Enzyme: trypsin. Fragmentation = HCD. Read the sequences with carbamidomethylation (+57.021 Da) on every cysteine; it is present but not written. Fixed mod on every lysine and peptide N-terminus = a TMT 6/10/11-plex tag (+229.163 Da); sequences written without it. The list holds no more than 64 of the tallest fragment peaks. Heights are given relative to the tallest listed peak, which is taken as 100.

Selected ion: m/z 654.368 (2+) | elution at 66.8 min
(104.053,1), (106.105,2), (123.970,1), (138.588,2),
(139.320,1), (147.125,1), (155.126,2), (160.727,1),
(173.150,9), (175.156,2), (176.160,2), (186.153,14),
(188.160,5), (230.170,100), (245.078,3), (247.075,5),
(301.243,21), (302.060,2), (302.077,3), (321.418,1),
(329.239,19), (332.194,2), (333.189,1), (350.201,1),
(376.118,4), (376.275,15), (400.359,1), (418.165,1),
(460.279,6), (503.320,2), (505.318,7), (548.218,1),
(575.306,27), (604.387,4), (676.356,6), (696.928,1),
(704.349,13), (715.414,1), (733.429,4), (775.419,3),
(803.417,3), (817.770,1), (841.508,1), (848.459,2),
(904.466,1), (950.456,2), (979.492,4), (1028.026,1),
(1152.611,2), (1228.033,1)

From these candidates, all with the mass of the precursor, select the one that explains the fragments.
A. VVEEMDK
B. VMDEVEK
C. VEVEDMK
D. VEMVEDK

Selected: B, VMDEVEK.

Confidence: near certain, 99%
Interpreted peaks: y1 376.275, y2 505.318, y3 604.387, y4 733.429, y5 848.459, y6 979.492, b1 329.239, b2 460.279, b3 575.306, b4 704.349, b5 803.417, y4-H2O 715.414, a1 301.243, a4 676.356, a5 775.419, DE internal 245.078, MD internal 247.075, MDE internal 376.118, immonium M 104.053, intact tag 230.170